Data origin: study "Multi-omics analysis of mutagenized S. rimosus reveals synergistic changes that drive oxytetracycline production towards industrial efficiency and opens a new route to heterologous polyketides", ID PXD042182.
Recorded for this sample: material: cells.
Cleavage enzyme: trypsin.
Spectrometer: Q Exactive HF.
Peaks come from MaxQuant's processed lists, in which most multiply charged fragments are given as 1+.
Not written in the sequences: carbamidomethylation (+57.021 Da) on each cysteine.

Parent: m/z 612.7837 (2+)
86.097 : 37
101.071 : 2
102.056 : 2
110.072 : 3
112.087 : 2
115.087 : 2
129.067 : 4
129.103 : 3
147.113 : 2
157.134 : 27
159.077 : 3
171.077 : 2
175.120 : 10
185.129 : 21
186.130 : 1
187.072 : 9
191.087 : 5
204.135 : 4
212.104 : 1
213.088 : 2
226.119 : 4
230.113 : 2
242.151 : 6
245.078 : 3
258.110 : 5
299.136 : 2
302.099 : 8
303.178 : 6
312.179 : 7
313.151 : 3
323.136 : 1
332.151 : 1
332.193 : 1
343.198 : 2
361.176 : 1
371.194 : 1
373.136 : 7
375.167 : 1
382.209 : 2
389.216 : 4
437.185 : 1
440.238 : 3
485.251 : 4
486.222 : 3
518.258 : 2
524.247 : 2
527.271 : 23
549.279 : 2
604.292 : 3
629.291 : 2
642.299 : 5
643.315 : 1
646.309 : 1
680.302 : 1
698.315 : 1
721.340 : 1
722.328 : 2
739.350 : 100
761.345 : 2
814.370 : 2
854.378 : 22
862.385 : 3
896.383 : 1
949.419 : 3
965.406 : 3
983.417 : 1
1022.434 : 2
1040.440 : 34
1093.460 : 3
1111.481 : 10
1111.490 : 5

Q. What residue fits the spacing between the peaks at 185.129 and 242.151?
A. Between the peaks lies a gap of 57.022, matching glycine (G), for which the residue mass is 57.021.

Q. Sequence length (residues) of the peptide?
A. Number of residues: 11.

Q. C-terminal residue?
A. Arginine, symbol R.

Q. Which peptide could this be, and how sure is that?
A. LAGEDPDSHQR [0.99]

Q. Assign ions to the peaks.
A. 86.10 is immonium L/I; 101.07 is immonium Q; 102.06 is immonium E; 110.07 is immonium H; 112.09 is immonium R-17; 129.07 is int. AG; 157.13 is a2; 159.08 is int. GE-28; 175.12 is y1; 185.13 is b2; 187.07 is int. GE; 213.09 is int. DP; 242.15 is b3; 245.08 is int. ED; 258.11 is int. AGE; 302.10 is int. GED; 303.18 is y2; 343.20 is a4; 361.18 is y6-18^2; 371.19 is b4; 373.14 is int. AGED; 440.24 is y3; 486.22 is b5; 527.27 is y4; 642.30 is y5; 721.34 is y6-18; 722.33 is y6-17; 739.35 is y6; 854.38 is y7; 965.41 is y8-18; 983.42 is y8; 1022.43 is y9-18; 1040.44 is y9; 1093.46 is y10-18; 1111.48 is y10

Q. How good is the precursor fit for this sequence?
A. Computed m/z 612.7838, giving -0.2 ppm error.

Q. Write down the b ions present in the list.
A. b2, b3, b4 and b5.

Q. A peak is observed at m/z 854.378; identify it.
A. The ion observed at m/z 854.378 is y7. It represents the last 7 residues (DPDSHQR), charge 1+.

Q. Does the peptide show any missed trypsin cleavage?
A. There are none.